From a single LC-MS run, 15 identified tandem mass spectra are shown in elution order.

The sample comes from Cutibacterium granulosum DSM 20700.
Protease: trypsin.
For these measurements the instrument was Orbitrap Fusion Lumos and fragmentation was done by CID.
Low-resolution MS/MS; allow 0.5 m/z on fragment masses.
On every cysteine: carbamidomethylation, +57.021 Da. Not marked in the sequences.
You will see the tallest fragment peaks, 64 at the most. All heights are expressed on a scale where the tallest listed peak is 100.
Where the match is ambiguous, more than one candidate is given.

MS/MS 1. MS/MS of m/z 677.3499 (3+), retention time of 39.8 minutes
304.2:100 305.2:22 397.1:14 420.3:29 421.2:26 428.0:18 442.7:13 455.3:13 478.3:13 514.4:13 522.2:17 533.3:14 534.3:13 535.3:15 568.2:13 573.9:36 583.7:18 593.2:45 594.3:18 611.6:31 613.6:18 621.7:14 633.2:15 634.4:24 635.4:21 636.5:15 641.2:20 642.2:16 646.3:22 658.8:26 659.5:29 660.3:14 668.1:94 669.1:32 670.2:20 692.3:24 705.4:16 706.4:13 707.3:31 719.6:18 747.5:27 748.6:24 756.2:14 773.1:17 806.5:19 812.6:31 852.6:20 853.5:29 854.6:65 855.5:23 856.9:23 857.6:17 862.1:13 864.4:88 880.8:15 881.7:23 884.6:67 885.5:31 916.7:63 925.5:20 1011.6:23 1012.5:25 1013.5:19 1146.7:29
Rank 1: VVAHNLLHPEDLVSSDER, 0.99
Fragment annotation: 304.2 y2, 593.2 y5, 692.3 y6, 1146.7 y10, 573.9 y10²⁺, 812.6 y14²⁺, 916.7 y16²⁺, 611.6 y16³⁺, 634.4 b6, 747.5 b7, 884.6 b8, 442.7 b8²⁺, 719.6 b13²⁺, 806.5 b15²⁺, 864.4 b16²⁺, 594.3 y5+i, 885.5 b8+i

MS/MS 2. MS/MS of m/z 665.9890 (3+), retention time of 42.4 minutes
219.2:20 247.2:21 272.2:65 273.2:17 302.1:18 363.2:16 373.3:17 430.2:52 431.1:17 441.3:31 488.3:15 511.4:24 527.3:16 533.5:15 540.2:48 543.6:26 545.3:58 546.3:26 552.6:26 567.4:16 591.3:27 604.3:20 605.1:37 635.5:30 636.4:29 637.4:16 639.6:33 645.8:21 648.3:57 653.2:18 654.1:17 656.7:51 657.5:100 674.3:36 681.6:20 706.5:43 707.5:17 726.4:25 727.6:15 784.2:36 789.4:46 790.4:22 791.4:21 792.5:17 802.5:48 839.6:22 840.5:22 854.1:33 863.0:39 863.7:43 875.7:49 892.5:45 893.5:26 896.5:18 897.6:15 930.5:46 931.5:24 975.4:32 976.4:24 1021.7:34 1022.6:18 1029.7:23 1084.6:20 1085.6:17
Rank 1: VATHILAWEGEDEDGTPR, 0.99
Fragment annotation: 373.3 y3, 430.2 y4, 545.3 y5, 674.3 y6, 789.4 y7, 975.4 y9, 488.3 y9²⁺, 552.6 y10²⁺, 645.8 y11²⁺, 681.6 y12²⁺, 635.5 b6, 706.5 b7, 892.5 b8, 1021.7 b9, 511.4 b9²⁺, 540.2 b10²⁺, 604.3 b11²⁺, 726.4 b13²⁺, 784.2 b14²⁺, 527.3 y5-H2O, 272.2 b3 or y2, 854.1 b16-H2O²⁺ or y15-H2O²⁺, 863.0 y15²⁺ or b16²⁺, 431.1 y4+i, 546.3 y5+i, 707.5 b7+i, 790.4 y7+i, 893.5 b8+i, 976.4 y9+i, 1022.6 b9+i

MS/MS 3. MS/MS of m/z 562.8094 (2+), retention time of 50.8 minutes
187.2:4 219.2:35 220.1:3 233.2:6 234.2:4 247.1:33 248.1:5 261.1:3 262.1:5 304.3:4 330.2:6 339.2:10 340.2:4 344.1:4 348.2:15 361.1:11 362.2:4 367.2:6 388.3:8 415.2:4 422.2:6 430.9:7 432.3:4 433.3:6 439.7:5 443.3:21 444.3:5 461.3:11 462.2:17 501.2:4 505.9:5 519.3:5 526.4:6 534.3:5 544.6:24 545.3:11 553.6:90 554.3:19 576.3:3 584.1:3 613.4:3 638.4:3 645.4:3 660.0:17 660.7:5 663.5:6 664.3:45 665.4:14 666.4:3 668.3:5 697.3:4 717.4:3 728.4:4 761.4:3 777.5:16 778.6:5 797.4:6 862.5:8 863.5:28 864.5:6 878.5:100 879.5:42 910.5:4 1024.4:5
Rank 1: FVTLTTTWR, 0.99
Fragment annotation: 361.1 y2, 462.2 y3, 664.3 y5, 777.5 y6, 878.5 y7, 439.7 y7²⁺, 247.1 b2, 348.2 b3, 461.3 b4, 663.5 b6, 344.1 y2-NH3, 545.3 y4-H2O, 330.2 b3-H2O, 443.3 b4-H2O, 645.4 b6-H2O, 219.2 a2, 433.3 a4, 534.3 a5, 553.6 precursor-H2O²⁺, 665.4 y5+i, 778.6 y6+i, 879.5 y7+i

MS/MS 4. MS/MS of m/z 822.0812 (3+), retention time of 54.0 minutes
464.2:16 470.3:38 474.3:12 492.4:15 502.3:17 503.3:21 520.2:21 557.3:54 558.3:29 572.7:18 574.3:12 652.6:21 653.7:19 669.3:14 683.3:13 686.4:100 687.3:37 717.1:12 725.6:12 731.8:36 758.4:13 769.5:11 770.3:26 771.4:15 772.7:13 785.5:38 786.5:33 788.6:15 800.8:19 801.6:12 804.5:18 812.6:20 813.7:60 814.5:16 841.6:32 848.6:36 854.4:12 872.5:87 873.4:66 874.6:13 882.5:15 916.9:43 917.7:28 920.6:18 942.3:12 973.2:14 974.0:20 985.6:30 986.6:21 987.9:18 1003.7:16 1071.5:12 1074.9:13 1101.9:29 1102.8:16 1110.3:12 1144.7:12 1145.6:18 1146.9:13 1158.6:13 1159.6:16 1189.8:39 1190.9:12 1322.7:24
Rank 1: SATFILHAPYGYGTLSVESGTHR, 0.99
Fragment annotation: 470.3 y4, 557.3 y5, 686.4 y6, 785.5 y7, 872.5 y8, 985.6 y9, 572.7 y11²⁺, 812.6 y15²⁺, 916.9 y17²⁺, 973.2 y18²⁺, 520.2 b5, 770.3 b7, 841.6 b8, 1158.6 b11, 1145.6 b22²⁺, 854.4 y8-H2O, 502.3 b5-H2O, 920.6 b9-H2O, 652.6 b12-H2O²⁺, 687.3 y6+i, 771.4 b7+i, 986.6 y9+i

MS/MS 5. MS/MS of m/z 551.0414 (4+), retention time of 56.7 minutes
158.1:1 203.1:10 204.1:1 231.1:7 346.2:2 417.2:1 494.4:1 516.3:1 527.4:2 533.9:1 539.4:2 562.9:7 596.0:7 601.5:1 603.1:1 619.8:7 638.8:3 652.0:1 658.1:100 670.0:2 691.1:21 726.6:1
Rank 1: MVDAVSFLHDVSTGSKPVVGR, 0.99
Fragment annotation: 527.4 y5, 562.9 y16³⁺, 596.0 y17³⁺, 658.1 y19³⁺, 691.1 y20³⁺, 231.1 b2, 346.2 b3, 417.2 b4, 516.3 b5, 203.1 a2

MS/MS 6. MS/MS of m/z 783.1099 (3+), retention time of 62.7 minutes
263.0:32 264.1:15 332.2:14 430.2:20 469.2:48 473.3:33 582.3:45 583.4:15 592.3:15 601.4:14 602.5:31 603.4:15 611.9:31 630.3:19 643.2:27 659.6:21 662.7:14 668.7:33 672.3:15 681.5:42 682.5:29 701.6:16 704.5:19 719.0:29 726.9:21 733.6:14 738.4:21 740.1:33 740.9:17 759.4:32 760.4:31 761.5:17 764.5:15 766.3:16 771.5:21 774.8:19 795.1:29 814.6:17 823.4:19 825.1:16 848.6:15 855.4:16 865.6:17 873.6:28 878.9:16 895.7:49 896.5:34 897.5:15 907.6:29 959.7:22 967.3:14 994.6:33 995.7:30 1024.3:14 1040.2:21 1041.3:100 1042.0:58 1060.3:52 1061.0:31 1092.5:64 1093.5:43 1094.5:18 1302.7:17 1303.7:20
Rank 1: EHPVEHIPTVTLVLTVLHAGGK, 0.90
Fragment annotation: 332.2 y4, 469.2 y5, 582.3 y6, 681.5 y7, 895.7 y9, 994.6 y10, 878.9 y17²⁺, 1041.3 y20²⁺, 592.3 b5, 726.9 b13²⁺, 764.5 y8-H2O, 611.9 b11-H2O²⁺, 825.1 b15-H2O²⁺, 583.4 y6+i, 896.5 y9+i

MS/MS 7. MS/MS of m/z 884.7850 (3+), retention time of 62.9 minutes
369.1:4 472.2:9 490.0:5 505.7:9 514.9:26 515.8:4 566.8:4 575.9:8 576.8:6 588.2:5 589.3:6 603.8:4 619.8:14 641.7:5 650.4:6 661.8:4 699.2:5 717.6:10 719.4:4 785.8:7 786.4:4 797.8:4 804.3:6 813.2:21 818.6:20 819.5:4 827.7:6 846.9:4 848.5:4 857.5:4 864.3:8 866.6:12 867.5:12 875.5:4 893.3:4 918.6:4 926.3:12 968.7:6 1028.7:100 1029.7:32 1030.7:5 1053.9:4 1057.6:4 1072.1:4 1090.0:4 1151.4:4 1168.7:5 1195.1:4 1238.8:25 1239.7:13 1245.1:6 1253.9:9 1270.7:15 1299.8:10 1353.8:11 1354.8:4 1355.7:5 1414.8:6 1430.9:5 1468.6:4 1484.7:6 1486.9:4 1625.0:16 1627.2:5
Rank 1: HTPSVTGFVGNAMDPIPLTQDEVVK, 0.90
Fragment annotation: 589.3 y5, 717.6 y6, 818.6 y7, 1028.7 y9, 514.9 y9²⁺, 1238.8 y11, 619.8 y11²⁺, 1353.8 y12, 1484.7 y13, 864.3 y16²⁺, 926.3 b9, 1168.7 b12, 1299.8 b13, 650.4 b13²⁺, 1414.8 b14, 1625.0 b16, 813.2 b16²⁺, 968.7 b19²⁺, 1253.9 b24²⁺, 819.5 y7+i, 1029.7 y9+i, 1239.7 y11+i, 1354.8 y12+i

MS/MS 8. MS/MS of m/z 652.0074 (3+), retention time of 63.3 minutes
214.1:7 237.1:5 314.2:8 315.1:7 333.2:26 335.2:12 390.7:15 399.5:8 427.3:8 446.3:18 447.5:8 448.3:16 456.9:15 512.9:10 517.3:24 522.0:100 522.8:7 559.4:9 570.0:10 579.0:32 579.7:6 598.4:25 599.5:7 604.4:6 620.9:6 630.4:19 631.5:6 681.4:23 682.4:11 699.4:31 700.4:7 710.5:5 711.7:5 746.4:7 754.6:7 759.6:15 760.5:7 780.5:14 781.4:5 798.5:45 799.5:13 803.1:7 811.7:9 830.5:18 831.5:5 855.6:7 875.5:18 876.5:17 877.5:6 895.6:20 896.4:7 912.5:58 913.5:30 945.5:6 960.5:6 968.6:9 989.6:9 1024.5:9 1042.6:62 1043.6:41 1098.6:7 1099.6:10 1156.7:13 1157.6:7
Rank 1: VHDFVTVNPDAELALWK, 0.99
Fragment annotation: 333.2 y2, 446.3 y3, 517.3 y4, 630.4 y5, 759.6 y6, 830.5 y7, 945.5 y8, 1042.6 y9, 522.0 y9²⁺, 1156.7 y10, 579.0 y10²⁺, 237.1 b2, 598.4 b5, 699.4 b6, 798.5 b7, 912.5 b8, 456.9 b8²⁺, 811.7 b15²⁺, 512.9 y9-H2O²⁺, 570.0 y10-H2O²⁺, 681.4 b6-H2O, 780.5 b7-H2O, 710.5 b13-H2O²⁺, 895.6 b16-H2O²⁺ or b8-NH3, 599.5 b5+i, 631.5 y5+i, 682.4 b6-H2O+i, 700.4 b6+i, 760.5 y6+i, 781.4 b7-H2O+i, 799.5 b7+i, 831.5 y7+i, 913.5 b8+i, 1043.6 y9+i, 1157.6 y10+i

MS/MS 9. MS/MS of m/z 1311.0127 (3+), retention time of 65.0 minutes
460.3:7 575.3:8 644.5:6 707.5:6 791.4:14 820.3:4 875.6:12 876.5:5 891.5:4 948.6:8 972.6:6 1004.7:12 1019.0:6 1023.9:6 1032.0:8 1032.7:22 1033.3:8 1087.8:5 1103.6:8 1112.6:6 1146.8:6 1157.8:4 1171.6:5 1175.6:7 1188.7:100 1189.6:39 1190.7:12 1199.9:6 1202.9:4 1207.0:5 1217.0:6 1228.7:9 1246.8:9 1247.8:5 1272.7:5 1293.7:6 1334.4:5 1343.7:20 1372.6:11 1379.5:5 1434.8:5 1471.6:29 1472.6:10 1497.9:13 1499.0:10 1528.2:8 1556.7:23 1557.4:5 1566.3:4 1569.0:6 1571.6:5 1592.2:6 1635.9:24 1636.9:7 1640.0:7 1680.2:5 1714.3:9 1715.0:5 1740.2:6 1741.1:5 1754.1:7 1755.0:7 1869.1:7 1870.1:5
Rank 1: TFSGLGVSAGIGQAPALLVEPAPGLPARDPKGDTDDDVAR, 0.90
Fragment annotation: 460.3 y4, 575.3 y5, 791.4 y7, 1188.7 y11, 1032.0 y20²⁺, 1202.9 y23²⁺, 1471.6 y29²⁺, 1528.2 y30²⁺, 1556.7 y31²⁺, 1592.2 y32²⁺, 820.3 b9, 1175.6 b13, 1246.8 b14, 1343.7 b15, 1869.1 b20, 1372.6 b29²⁺, 1171.6 y11-NH3, 1334.4 y26-H2O²⁺, 972.6 b11-H2O, 1157.8 b13-H2O, 1228.7 b14-H2O or y38³⁺, 1189.6 y11+i, 1247.8 b14+i

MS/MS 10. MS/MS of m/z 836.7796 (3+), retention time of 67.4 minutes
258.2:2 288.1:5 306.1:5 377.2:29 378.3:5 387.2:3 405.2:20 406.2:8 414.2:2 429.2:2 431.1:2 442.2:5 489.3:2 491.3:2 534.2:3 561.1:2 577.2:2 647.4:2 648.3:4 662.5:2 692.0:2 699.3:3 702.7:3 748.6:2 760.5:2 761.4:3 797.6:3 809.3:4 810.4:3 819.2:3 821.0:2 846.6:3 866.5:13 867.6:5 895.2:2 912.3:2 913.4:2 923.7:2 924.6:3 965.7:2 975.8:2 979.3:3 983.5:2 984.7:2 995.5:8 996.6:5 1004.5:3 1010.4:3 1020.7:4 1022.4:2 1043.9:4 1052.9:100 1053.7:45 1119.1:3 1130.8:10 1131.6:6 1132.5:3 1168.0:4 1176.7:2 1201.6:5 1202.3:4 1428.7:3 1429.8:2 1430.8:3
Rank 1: FTGVPGSTVPIKDTIEGFQM[Oxidation]IVR, 0.99
Fragment annotation: 534.2 y4, 662.5 y5, 809.3 y6, 866.5 y7, 995.5 y8, 1052.9 y19²⁺, 1130.8 y21²⁺, 306.1 b3, 405.2 b4, 846.6 b9, 288.1 b3-H2O, 377.2 a4, 867.6 y7+i, 996.6 y8+i

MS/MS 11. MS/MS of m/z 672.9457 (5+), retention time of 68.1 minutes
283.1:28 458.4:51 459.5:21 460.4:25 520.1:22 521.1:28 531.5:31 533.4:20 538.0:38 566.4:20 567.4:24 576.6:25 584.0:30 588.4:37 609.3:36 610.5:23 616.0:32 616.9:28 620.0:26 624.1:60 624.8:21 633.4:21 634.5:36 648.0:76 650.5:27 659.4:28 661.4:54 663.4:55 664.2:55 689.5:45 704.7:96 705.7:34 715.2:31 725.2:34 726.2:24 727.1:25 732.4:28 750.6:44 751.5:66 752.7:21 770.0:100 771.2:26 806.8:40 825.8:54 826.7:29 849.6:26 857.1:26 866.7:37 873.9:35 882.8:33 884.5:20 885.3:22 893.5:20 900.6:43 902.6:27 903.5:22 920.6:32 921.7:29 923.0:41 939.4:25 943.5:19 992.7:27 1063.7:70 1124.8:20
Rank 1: RSHPMPVLSAGIMALSTFSGSTAEKDLDSLNK, 0.99
Fragment annotation: 689.5 y6, 531.5 y9²⁺, 857.1 y16²⁺, 900.6 y17²⁺, 609.3 b5, 624.1 b12²⁺, 725.2 b14²⁺, 992.7 y19²⁺ or b19²⁺

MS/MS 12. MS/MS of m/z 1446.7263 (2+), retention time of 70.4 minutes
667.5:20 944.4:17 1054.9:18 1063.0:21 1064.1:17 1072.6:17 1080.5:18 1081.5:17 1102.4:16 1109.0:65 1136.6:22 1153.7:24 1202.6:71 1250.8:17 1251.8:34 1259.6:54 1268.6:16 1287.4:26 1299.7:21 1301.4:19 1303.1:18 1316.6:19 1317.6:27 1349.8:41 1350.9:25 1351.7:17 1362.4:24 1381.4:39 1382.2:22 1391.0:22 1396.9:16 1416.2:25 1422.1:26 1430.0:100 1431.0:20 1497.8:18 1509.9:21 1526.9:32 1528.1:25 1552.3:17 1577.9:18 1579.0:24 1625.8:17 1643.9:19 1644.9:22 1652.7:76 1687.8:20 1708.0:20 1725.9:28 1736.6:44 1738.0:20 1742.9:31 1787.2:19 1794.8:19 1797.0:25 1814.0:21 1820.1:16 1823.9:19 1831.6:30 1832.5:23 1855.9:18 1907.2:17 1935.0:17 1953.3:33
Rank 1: MIDLTQIQHAVVQVELNRPTDTQEN, 0.90
Fragment annotation: 1316.6 y11, 1381.4 y24²⁺, 1080.5 b9, 1250.8 b11, 1349.8 b12, 1299.7 y11-NH3, 1625.8 y14-NH3, 1794.8 y16-H2O, 1687.8 b15-H2O, 1350.9 b12+i

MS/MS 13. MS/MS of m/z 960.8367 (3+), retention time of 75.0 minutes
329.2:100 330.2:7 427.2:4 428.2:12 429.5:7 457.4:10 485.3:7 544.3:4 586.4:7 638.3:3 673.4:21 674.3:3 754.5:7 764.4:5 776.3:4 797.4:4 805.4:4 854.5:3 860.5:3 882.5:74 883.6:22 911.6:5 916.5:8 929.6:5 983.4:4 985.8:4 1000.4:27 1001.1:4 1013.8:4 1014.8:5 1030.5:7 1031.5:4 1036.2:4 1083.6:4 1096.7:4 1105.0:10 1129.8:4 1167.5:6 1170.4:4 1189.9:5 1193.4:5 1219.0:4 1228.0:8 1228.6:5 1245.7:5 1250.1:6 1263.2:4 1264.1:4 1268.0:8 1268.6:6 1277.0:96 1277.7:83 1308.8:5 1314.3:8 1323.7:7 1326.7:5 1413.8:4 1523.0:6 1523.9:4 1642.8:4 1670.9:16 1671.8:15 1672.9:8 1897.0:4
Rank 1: LMIVSPLQPDLTTLNEQAGWSTGVPGR, 0.90
Fragment annotation: 329.2 y3, 428.2 y4, 485.3 y5, 586.4 y6, 673.4 y7, 916.5 y9, 1000.4 y19²⁺, 457.4 b4, 544.3 b5, 754.5 b7, 882.5 b8, 1308.8 b12, 1523.0 b14, 1105.0 b20²⁺, 1277.0 b24²⁺, 674.3 y7+i, 1523.9 b14+i

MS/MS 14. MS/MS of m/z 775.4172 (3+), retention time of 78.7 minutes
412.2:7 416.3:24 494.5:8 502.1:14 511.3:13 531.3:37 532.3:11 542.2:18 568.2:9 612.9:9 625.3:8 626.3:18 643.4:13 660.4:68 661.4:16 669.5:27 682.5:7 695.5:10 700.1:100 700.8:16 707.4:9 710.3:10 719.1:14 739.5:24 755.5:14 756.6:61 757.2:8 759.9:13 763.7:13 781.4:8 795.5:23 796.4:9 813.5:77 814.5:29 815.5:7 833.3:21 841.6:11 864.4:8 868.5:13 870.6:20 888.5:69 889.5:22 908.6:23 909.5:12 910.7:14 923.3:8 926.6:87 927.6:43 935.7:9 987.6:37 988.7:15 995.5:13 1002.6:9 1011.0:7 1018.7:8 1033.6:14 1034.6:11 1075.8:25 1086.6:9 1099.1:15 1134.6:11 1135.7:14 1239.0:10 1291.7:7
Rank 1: EALDLTGLLPSQVVDIEDQLR, 0.99
Fragment annotation: 416.3 y3, 531.3 y4, 660.4 y5, 888.5 y7, 987.6 y8, 494.5 y8²⁺, 1086.6 y9, 700.1 y12²⁺, 756.6 y13²⁺, 841.6 y15²⁺, 813.5 b8, 926.6 b9, 669.5 b13²⁺, 719.1 b14²⁺, 1075.8 b20²⁺, 755.5 y6-H2O, 412.2 b4-NH3, 625.3 b6-H2O, 682.5 b7-H2O, 795.5 b8-H2O, 908.6 b9-H2O, 532.3 y4+i, 661.4 y5+i, 796.4 b8-H2O+i, 814.5 b8+i, 889.5 y7+i, 909.5 b9-H2O+i, 927.6 b9+i, 988.7 y8+i

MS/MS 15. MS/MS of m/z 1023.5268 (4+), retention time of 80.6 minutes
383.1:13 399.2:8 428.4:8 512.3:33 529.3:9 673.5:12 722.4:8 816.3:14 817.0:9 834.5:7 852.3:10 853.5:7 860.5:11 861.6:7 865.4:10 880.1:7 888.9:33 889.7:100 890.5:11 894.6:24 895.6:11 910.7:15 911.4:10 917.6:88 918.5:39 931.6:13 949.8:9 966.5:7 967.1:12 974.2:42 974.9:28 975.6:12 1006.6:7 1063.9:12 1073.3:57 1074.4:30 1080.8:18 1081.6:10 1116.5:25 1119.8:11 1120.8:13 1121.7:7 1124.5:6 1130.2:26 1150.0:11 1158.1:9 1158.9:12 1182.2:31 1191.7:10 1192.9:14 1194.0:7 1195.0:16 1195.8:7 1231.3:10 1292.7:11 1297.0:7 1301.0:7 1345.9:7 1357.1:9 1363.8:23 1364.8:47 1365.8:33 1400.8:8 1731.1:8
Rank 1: AVLDLPLGDPSLTAPAVVMANVLGGSEDDLTGALQHCFAR, 0.90
Fragment annotation: 931.6 y7, 817.0 y14²⁺, 860.5 y15²⁺, 888.9 y16²⁺, 917.6 y17²⁺, 974.2 y18²⁺, 1080.8 y20²⁺, 1116.5 y21²⁺, 1231.3 y23²⁺, 1364.8 y26²⁺, 399.2 b4, 512.3 b5, 722.4 b7, 894.6 b9, 1191.7 b12, 1292.7 b13, 1363.8 b14, 966.5 b20²⁺, 1073.3 b22²⁺, 1158.1 b24²⁺, 1345.9 b14-H2O, 1120.8 b23-H2O²⁺, 895.6 b9+i